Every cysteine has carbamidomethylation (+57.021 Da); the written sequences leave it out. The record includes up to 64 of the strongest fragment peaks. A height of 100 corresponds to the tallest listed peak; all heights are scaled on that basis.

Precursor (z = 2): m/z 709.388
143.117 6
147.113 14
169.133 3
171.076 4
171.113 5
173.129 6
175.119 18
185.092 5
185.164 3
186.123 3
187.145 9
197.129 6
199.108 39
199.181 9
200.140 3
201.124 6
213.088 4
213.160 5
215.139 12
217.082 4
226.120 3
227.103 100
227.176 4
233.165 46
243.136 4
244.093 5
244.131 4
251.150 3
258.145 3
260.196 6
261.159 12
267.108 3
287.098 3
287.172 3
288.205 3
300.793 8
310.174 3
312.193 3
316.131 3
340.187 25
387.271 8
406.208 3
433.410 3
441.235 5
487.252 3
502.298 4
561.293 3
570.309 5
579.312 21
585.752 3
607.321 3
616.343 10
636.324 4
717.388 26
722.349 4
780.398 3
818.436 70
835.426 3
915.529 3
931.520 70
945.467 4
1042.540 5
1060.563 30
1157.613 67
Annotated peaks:
  175.119 y(1)
  288.205 y(2)
  387.271 y(3)
  502.298 y(4)
  616.343 y(5)
  717.388 y(6)
  818.436 y(7)
  931.520 y(8)
  1060.563 y(9)
  1157.613 y(10)
  579.312 y(10)++
  261.159 b(2)
  487.252 b(4)
  570.309 y(10)-H2O++
  233.165 a(2)
  185.164 int VL-CO
  187.145 int IT-CO
  197.129 int IT-H2O
  199.108 int PE-CO
  213.160 int VL
  215.139 int IT
  227.103 int PE
  243.136 int EI
  340.187 int IPE
  441.235 int PEIT
Peptide matches:
1. FIPEITTNDVLR (0.99)
Calculated mass: 1416.7613 Da; Share of listed intensity explained: 78%; Bond coverage: 10 of 11; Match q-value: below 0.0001; Protein match: L-2-hydroxyglutarate dehydrogenase, mitochondrial (L2hgdh, D3ZVS2); Protein positions: 396-407; Neutral mass: 1416.761 Da; Order not fixed by the main ion series: F1-I2

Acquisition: The sample was taken from Rattus norvegicus. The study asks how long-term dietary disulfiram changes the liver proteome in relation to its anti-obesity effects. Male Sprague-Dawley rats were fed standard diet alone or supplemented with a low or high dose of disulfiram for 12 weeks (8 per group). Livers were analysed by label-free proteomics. Conditions of this sample: strain: Sprague-Dawley; material: liver; treatment: none (standard diet alone); dose: 0 mg/kg body weight; medium: standard diet; time: 12 weeks. enzyme=trypsin. Spectra from Q Exactive, fragmentation method HCD.